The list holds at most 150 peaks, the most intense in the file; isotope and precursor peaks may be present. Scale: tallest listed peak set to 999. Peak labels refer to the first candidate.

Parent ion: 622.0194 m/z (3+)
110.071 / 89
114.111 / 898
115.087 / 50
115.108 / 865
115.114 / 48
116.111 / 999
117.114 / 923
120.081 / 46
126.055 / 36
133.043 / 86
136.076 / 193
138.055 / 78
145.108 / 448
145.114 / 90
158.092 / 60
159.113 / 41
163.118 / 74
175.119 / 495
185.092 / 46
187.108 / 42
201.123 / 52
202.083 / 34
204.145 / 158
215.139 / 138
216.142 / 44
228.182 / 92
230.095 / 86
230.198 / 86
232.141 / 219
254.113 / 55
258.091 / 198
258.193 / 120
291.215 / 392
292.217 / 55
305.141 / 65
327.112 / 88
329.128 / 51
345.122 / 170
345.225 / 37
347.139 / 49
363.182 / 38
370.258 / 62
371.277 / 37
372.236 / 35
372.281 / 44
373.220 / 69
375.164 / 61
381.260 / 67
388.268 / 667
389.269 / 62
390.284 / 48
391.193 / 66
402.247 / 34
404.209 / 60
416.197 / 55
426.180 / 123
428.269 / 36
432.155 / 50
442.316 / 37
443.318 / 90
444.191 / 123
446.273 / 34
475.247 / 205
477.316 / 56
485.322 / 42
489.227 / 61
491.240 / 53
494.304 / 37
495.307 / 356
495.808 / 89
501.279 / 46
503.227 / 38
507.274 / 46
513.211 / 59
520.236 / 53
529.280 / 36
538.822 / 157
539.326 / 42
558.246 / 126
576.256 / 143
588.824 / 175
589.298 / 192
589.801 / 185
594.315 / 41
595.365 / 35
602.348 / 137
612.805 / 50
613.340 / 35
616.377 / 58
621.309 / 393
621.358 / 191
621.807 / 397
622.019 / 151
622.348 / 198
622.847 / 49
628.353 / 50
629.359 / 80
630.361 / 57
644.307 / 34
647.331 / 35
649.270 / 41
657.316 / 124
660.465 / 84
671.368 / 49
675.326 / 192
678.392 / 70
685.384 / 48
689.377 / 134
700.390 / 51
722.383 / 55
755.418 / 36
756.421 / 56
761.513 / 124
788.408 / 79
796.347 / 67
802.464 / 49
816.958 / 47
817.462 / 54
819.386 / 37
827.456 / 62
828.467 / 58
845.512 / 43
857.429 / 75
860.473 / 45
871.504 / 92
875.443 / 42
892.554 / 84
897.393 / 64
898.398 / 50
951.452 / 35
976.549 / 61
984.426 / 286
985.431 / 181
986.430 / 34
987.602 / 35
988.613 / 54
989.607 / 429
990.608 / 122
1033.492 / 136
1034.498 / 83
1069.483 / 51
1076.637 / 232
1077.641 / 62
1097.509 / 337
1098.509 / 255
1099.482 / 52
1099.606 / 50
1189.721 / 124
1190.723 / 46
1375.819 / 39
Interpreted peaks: {"291.22": "y1 +K[iTRAQ4plex]", "388.27": "y2 +P", "660.47": "y3 +K[iTRAQ4plex]", "761.51": "y4 +T", "381.26": "y4 2+", "892.55": "y5 +M", "989.61": "y6 +P", "495.31": "y6 2+", "1076.64": "y7 +S", "538.82": "y7 2+", "1189.72": "y8 +L", "595.37": "y8 2+", "1375.82": "y10 +SV", "816.96": "y12 2+ +PC[Carbamidomethyl]", "232.14": "b1 +[iTRAQ4plex]-S", "489.23": "b3 +PC[Carbamidomethyl]", "576.26": "b4 +S", "675.33": "b5 +V", "788.41": "b6 +L", "875.44": "b7 +S", "370.26": "y2-H2O", "558.25": "b4-H2O", "657.32": "b5-H2O", "857.43": "b7-H2O", "204.15": "a1", "647.33": "a5", "622.02": "p 3+", "327.11": "int. PC[Carbamidomethyl]S-H2O", "329.13": "int. C[Carbamidomethyl]SV-H2O", "345.12": "int. PC[Carbamidomethyl]S", "347.14": "int. C[Carbamidomethyl]SV", "444.19": "int. PC[Carbamidomethyl]SV", "602.35": "int. PMTK[iTRAQ4plex]", "644.31": "int. PC[Carbamidomethyl]SVLS", "133.04": "imm C(cam)", "145.11": "intact tag", "114.11": "tag reporter", "115.11": "tag reporter", "115.11": "tag reporter", "116.11": "tag reporter", "117.11": "tag reporter", "292.22": "y1 isotope", "389.27": "y2 isotope", "495.81": "y6 2+ isotope", "539.33": "y7 2+ isotope", "622.35": "p 3+ isotope", "817.46": "y12 2+ isotope", "990.61": "y6 isotope", "1077.64": "y7 isotope", "1190.72": "y8 isotope"}
Assignment: [iTRAQ4plex]-SPC[Carbamidomethyl]SVLSPMTK[iTRAQ4plex]PK[iTRAQ4plex] [firm]
Chemical formula: C73[13C]9H142N19[15N]3O22S2
Calculated monoisotopic mass: 1863.0323 Da
Error: +2.2 ppm
Source protein: Ciliary microtubule inner protein 2A (Cimip2a, Q9D4K5)
Residues: 51-63
Order not shown by the fragments: P2-C3

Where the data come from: The sample comes from Mus musculus. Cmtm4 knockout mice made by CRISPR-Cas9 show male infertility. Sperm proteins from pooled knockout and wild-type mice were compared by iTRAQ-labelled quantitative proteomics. Recorded for this sample: material: sperm; itraq mix: Cmtm4 knockout and wild type. The protein sample was treated with trypsin for digestion. Mass spectrometer used: Q Exactive.